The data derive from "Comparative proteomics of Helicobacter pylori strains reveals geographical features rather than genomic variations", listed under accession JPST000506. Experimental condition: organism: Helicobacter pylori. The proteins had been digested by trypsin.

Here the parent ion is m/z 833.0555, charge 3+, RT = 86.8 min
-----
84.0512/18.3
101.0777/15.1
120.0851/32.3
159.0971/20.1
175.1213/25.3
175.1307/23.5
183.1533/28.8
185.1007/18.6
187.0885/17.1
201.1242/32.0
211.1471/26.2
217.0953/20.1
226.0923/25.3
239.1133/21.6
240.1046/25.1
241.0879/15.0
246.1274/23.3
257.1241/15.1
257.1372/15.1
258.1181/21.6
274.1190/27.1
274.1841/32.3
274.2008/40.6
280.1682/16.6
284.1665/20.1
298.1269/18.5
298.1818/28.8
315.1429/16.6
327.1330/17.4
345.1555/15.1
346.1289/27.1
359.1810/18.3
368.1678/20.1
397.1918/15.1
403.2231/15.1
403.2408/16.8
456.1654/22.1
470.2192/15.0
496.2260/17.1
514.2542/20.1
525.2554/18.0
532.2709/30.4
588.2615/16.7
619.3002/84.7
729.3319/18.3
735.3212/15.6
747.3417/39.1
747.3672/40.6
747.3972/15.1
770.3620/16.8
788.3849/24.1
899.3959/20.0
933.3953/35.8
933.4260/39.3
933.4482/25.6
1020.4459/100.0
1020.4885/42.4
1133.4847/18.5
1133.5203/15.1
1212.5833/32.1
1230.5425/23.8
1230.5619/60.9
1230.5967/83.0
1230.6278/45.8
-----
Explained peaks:
175.1213,y1 +R
274.1841,y2 +V
619.3002,y5 +SEE
747.3672,y6 +Q
933.4482,y7 +W
1020.4885,y8 +S
1133.5203,y9 +L
1230.5967,y10 +P
201.1242,b2 +VT
403.2231,b4 +TT
532.2709,b5 +E
788.3849,b7 +QK
258.1181,y4-NH3(2+)
729.3319,y6-H2O
1212.5833,y10-H2O
284.1665,b3-H2O
514.2542,b5-H2O
280.1682,int PLS-H2O
298.1818,int PLS
346.1289,int SEE
Top candidate: VTTTEQKFSSSAPLSWQSEEVR
Reliability: 0.60
Could also be: VTTTEQKFSSSAPISWQSEEVR, 0.30
Precursor neutral mass: 2496.145 Da